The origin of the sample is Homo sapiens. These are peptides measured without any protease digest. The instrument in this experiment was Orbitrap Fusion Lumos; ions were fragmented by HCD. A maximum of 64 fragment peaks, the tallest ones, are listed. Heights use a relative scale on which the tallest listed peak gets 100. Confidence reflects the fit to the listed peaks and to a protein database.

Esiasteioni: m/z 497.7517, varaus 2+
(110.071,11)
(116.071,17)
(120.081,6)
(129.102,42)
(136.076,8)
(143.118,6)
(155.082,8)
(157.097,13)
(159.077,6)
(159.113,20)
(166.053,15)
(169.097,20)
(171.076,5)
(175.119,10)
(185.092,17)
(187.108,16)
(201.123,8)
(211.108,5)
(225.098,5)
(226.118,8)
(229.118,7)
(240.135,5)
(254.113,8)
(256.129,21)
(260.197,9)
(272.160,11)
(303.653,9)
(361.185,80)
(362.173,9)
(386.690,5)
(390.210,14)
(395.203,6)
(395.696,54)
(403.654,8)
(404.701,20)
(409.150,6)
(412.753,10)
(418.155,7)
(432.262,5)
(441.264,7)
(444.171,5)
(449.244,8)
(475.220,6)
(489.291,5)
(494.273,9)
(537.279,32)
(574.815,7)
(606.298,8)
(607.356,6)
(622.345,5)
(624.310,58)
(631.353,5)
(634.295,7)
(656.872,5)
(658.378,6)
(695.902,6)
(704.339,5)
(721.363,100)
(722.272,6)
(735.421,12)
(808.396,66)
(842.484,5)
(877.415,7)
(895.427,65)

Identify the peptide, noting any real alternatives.
VSSPSFTNR
P(correct): 99%

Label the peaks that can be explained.
175.119 y1, 390.210 y3, 537.279 y4, 624.310 y5, 721.363 y6, 361.185 y6(2+), 808.396 y7, 404.701 y7(2+), 895.427 y8, 187.108 b2, 606.298 y5-H2O, 303.653 y5-H2O(2+), 704.339 y6-NH3, 395.696 y7-H2O(2+), 877.415 y8-H2O, 169.097 b2-H2O, 256.129 b3-H2O, 159.113 a2, 157.097 internal SP-CO, 185.092 internal SP, 120.081 imm. F